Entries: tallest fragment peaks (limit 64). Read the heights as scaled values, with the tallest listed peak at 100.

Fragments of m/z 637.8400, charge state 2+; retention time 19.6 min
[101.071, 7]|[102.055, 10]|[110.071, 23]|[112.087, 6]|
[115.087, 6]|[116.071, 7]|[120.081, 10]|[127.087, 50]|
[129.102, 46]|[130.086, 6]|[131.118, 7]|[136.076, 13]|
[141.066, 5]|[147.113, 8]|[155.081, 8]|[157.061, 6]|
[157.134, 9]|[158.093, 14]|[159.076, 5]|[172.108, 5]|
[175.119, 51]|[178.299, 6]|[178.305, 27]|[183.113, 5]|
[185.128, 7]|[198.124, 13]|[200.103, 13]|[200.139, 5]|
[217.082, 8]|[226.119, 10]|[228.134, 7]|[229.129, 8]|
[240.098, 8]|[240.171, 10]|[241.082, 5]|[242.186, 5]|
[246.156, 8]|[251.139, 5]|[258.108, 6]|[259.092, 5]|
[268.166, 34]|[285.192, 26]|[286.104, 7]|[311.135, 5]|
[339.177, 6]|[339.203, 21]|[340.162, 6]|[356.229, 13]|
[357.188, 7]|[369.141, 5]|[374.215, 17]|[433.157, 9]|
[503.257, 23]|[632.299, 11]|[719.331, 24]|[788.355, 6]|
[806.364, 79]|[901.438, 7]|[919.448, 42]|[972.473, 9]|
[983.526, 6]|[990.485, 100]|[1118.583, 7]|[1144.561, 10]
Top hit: (carb)-IKALSSEEQAR
Confidence: low
Other possibilities: IK(carb)ALSSEEQAR [low]
Peak assignments for the leading candidate:
[101.071, 7] <Q immonium>|[102.055, 10] <E immonium>|[110.071, 23] <?>|[112.087, 6] <R-NH3 immonium>|
[115.087, 6] <?>|[116.071, 7] <?>|[120.081, 10] <?>|[127.087, 50] <?>|
[129.102, 46] <a1>|[130.086, 6] <?>|[131.118, 7] <?>|[136.076, 13] <?>|
[141.066, 5] <?>|[147.113, 8] <?>|[155.081, 8] <?>|[157.061, 6] <?>|
[157.134, 9] <int(AL-CO)>|[158.093, 14] <y1-NH3>|[159.076, 5] <?>|[172.108, 5] <int(QA-CO)>|
[175.119, 51] <y1>|[178.299, 6] <?>|[178.305, 27] <?>|[183.113, 5] <?>|
[185.128, 7] <int(AL)>|[198.124, 13] <?>|[200.103, 13] <int(QA)>|[200.139, 5] <int(KA)>|
[217.082, 8] <int(SE)>|[226.119, 10] <?>|[228.134, 7] <?>|[229.129, 8] <y2-NH3>|
[240.098, 8] <int(EQ-H2O)>|[240.171, 10] <?>|[241.082, 5] <int(EE-H2O)>|[242.186, 5] <?>|
[246.156, 8] <y2>|[251.139, 5] <?>|[258.108, 6] <int(EQ)>|[259.092, 5] <int(EE)>|
[268.166, 34] <b2-NH3>|[285.192, 26] <b2>|[286.104, 7] <?>|[311.135, 5] <?>|
[339.177, 6] <?>|[339.203, 21] <b3-NH3>|[340.162, 6] <?>|[356.229, 13] <b3>|
[357.188, 7] <y3-NH3>|[369.141, 5] <?>|[374.215, 17] <y3>|[433.157, 9] <int(SSEE)>|
[503.257, 23] <y4>|[632.299, 11] <y5>|[719.331, 24] <y6>|[788.355, 6] <y7-H2O>|
[806.364, 79] <y7>|[901.438, 7] <y8-H2O>|[919.448, 42] <y8>|[972.473, 9] <y9-H2O>|
[983.526, 6] <?>|[990.485, 100] <y9>|[1118.583, 7] <y10>|[1144.561, 10] <?>

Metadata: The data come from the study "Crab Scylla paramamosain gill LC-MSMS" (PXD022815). Source organism: Scylla paramamosain. Proteolysis was carried out with trypsin. Instrument: Orbitrap Fusion Lumos; fragmentation: HCD.